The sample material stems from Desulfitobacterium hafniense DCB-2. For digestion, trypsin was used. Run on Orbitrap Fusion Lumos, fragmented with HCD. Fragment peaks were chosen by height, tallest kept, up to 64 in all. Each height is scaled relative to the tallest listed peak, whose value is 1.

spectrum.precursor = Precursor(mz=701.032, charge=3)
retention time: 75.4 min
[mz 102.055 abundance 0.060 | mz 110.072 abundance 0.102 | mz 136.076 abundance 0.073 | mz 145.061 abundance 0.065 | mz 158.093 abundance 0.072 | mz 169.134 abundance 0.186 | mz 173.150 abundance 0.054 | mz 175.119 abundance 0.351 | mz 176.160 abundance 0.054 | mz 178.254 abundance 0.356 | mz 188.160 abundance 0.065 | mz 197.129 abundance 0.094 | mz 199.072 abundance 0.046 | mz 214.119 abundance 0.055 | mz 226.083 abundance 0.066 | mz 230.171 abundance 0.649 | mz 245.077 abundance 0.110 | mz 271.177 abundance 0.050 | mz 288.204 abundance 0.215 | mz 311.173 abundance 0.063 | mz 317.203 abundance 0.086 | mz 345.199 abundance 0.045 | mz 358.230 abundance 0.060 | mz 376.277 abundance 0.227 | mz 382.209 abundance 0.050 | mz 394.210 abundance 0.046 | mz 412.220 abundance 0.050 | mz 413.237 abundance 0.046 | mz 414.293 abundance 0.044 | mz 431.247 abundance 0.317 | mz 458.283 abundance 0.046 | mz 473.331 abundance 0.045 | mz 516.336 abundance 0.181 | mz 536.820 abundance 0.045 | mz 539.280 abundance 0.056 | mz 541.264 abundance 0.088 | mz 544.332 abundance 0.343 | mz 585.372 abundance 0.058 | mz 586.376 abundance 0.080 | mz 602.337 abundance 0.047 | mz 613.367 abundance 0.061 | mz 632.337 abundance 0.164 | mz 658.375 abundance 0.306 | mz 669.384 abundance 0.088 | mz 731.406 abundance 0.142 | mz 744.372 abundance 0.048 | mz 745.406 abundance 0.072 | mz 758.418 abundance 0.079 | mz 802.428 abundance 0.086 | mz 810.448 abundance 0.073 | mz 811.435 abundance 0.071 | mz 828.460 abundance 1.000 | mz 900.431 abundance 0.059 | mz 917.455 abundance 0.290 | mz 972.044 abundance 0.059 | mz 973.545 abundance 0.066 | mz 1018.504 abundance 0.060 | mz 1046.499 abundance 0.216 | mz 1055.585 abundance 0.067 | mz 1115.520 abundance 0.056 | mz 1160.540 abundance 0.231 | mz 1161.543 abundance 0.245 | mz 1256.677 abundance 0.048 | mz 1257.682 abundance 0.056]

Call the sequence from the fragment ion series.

The 3+ precursor at m/z 701.032 corresponds to a neutral mass of 2100.074 Da.

y series from the C-terminal end, starting value H2O + H+ (19.018):
y1 175.119: +156.101 = R
y2 288.204: +113.085 = L/I
y? 632.337: +344.133 = an unread stretch
y? 731.406: +99.069 = V
y? 828.460: +97.054 = P
y? 1055.585: +227.125 = a gap, perhaps A + R, or L/I + N, or Q + V
From the end of the y ladder to the whole peptide (MH+): 1045.50 = an unread stretch

b ions read from the N-terminal end; the starting point is a proton (1.007):
b1 317.203: +316.196 = S with the terminal +229.16
b2 431.247: +114.044 = N
b3 544.332: +113.085 = L/I
b4 658.375: +114.043 = N
b5 745.406: +87.031 = S
b6 802.428: +57.022 = G
b7 917.455: +115.027 = D
b8 1046.499: +129.044 = E
b9 1160.540: +114.041 = N

Given the precursor mass, the b ion at 1160.540 and the y ion at 828.460 break bonds that are 113.09 apart: L/I

Partial sequence: [+229.1629]-SNLNSGDENLPV<344.133>LR. L = Leu or Ile.

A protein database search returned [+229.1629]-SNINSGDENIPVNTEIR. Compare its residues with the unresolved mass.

Gap 344.133 -> NTE (344.133)
Whole peptide: calculated 2100.065 Da, measured 2100.074.

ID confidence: firm, 99%
Ion assignments:
* 175.119 = y1+
* 288.204 = y2+
* 632.337 = y5+
* 731.406 = y6+
* 828.460 = y7+
* 1055.585 = y9+
* 317.203 = b1+
* 431.247 = b2+
* 544.332 = b3+
* 658.375 = b4+
* 745.406 = b5+
* 802.428 = b6+
* 917.455 = b7+
* 1046.499 = b8+
* 1160.540 = b9+
* 158.093 = y1-NH3+
* 271.177 = y2-NH3+
* 810.448 = y7-H2O+
* 811.435 = y7-NH3+
* 413.237 = b2-H2O+
* 900.431 = b7-NH3+
* 516.336 = a3+
* 1018.504 = a8+
* 145.061 = int SG
* 169.134 = int PV-CO
* 197.129 = int PV
* 214.119 = int VN
* 245.077 = int DE
* 311.173 = int PVN
* 412.220 = int PVNT
* 541.264 = int PVNTE
* 102.055 = imm(E)
* 230.171 = intact tag
* 1161.543 = b9+ iso1